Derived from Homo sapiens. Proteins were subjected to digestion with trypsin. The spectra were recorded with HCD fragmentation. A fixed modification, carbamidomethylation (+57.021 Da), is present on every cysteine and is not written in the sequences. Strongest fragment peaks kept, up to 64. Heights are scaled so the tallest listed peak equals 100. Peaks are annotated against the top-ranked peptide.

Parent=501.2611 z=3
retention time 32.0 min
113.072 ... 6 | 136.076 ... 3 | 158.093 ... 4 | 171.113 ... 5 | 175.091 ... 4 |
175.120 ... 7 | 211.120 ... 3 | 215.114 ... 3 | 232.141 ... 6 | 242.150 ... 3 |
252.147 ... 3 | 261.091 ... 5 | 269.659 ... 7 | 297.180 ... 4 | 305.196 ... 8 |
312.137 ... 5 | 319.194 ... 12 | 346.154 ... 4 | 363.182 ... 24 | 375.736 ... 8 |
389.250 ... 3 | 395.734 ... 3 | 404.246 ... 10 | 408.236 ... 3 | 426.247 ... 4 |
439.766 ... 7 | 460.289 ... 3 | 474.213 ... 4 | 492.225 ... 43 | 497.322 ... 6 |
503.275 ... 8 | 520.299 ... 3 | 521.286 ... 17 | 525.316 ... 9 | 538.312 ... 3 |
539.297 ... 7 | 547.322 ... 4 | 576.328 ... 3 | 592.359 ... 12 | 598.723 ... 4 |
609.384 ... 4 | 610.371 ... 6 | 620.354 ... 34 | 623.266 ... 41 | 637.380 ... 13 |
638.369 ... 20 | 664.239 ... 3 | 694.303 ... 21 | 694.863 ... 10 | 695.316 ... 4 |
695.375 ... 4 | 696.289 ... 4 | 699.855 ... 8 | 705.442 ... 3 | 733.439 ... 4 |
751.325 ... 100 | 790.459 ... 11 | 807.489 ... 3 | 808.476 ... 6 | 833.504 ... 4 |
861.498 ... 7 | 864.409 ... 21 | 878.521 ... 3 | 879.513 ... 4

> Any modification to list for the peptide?
Yes, record acetylation on the N-terminus.

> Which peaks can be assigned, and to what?
175.120 [y1] | 232.141 [y2] | 363.182 [y3] | 492.225 [y4] | 623.266 [y5] | 312.137 [y5(2+)] | 694.303 [y6] | 751.325 [y7] | 864.409 [y8] | 694.863 [y13(2+)] | 539.297 [b5] | 638.369 [b6] | 808.476 [b8] | 879.513 [b9] | 158.093 [y1-NH3] | 215.114 [y2-NH3] | 346.154 [y3-NH3] | 474.213 [y4-H2O] | 252.147 [b2-H2O] | 521.286 [b5-H2O] | 620.354 [b6-H2O] | 733.439 [b7-H2O] | 790.459 [b8-H2O] | 395.734 [b8-H2O(2+)] | 861.498 [b9-H2O] | 610.371 [a6] | 171.113 [int LG] | 242.150 [int LGA] | 261.091 [int ME] | 426.247 [int RPAT]

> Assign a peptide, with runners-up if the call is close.
  [Acetyl]-ARPATVLGAMEMGR, 0.99

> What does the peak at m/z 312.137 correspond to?
The peak at m/z 312.137 is the ion y5(2+), which here means the last 5 residues (MEMGR), charge 2+.

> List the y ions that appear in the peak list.
y1, y2, y3, y4, y5, y6, y7, y8 and y13.

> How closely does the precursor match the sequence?
Calculated m/z: 501.2586; error: +4.9 ppm.